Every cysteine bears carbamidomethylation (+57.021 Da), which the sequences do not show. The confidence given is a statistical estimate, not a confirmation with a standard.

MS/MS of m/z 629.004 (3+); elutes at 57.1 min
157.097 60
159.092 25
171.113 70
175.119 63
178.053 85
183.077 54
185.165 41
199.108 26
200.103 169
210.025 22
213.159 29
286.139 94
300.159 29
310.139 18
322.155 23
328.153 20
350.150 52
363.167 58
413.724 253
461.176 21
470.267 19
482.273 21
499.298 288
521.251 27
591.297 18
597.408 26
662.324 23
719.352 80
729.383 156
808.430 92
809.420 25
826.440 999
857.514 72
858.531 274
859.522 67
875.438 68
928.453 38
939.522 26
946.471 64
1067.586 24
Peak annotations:
GV internal	157.10
imm W	159.09
LG internal	171.11
y1	175.12
b2-NH3	183.08
PT internal	199.11
b2	200.10
PTE-H2O internal	310.14
YW-CO internal	322.16
PTE internal	328.15
YW internal	350.15
b3	363.17
y7 2+	413.72
y8 2+	470.27
y4-NH3	482.27
y4	499.30
b5	662.32
b6	719.35
y6	729.38
y7-H2O	808.43
y7-NH3	809.42
y7	826.44
b8	875.44
b9-H2O	928.45
y8	939.52
b9	946.47
y10	1067.59
Match: AQYWLGVGALPTEPVQR (confident)
Modified residues: none; Share of listed intensity explained: 78%; Bonds covered: 11 of 16; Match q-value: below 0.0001; From protein: Small ribosomal subunit protein bS16 (rpsP, A0A9R0NTQ6)

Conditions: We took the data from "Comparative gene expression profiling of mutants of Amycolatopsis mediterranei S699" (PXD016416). Organism of origin: Amycolatopsis mediterranei S699. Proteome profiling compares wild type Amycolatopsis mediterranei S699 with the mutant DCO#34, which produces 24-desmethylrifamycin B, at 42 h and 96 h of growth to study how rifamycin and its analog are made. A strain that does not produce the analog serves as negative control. Recorded for this sample: material: cells. The digesting enzyme was trypsin. Measured on Q Exactive.